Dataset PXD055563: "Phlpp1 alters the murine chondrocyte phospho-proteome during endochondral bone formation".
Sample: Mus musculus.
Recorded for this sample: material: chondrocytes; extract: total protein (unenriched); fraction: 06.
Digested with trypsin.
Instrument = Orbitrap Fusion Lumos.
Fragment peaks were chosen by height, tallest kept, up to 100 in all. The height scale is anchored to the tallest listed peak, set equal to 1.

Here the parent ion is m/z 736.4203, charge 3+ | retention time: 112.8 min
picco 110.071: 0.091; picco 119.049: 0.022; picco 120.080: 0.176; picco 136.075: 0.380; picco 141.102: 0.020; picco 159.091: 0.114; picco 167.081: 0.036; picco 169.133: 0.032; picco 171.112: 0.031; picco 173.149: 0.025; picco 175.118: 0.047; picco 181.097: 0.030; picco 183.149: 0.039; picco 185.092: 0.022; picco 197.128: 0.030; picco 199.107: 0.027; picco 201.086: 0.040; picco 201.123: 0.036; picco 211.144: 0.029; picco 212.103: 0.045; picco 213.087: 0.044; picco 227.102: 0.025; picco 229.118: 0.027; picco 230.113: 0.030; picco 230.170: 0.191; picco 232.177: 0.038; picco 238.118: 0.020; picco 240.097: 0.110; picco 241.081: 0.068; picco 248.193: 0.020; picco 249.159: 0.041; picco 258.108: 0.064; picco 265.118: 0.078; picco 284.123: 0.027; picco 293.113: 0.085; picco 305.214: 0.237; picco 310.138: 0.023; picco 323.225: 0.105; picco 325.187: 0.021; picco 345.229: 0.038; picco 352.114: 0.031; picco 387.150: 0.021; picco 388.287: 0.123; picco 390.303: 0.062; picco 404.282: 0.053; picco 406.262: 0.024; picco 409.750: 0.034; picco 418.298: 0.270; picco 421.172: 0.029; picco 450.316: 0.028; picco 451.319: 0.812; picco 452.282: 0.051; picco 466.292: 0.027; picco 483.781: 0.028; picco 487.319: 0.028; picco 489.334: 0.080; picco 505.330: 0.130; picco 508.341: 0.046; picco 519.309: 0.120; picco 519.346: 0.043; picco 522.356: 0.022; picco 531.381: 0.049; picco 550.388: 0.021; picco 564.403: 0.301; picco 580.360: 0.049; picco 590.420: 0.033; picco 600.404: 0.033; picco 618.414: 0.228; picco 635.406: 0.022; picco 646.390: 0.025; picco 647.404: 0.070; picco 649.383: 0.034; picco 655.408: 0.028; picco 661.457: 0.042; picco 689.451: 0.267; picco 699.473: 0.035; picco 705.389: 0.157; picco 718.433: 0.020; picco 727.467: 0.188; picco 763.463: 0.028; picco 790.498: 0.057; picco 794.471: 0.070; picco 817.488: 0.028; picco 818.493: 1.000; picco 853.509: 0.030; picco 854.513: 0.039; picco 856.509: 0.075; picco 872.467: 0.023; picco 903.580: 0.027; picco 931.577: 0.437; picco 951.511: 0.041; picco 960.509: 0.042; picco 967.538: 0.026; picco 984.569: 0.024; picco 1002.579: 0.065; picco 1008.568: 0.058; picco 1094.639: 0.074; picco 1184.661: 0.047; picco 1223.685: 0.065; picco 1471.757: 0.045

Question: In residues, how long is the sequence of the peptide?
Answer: It contains 13 residues.

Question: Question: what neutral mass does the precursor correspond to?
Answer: 2206.239 Da [(m/z − 1.00728) × 3].

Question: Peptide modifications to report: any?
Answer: Yes. Modification(s): a TMTpro tag on the N-terminus and a TMTpro tag on K13.

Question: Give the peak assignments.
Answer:
mz,ion
451.319,y1+ +K[TMTpro]
564.403,y2+ +L
727.467,y3+ +Y
856.509,y4+ +E
984.569,y5+ +Q
418.298,b1+ +[TMTpro]-L
505.330,b2+ +S
618.414,b3+ +L
689.451,b4+ +A
818.493,b5+ +E
931.577,b6+ +I
1094.639,b7+ +Y
1223.685,b8+ +E
967.538,y5-NH3+
483.781,y5-H2O++
487.319,b2-H2O+
600.404,b3-H2O+
390.303,a1+
590.420,a3+
661.457,a4+
790.498,a5+
903.580,a6+
201.086,internal AE
201.123,internal SL
230.113,internal EQ-CO
240.097,internal EQ-H2O
258.108,internal EQ
265.118,internal YE-CO
293.113,internal YE
387.150,internal EQE
421.172,internal YEQ
136.075,Imm-Y
305.214,cleaved tag

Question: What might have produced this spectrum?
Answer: [TMTpro]-LSLAEIYEQEYLK[TMTpro]
P(correct): 99%
Also possible: none

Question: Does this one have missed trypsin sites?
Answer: Zero.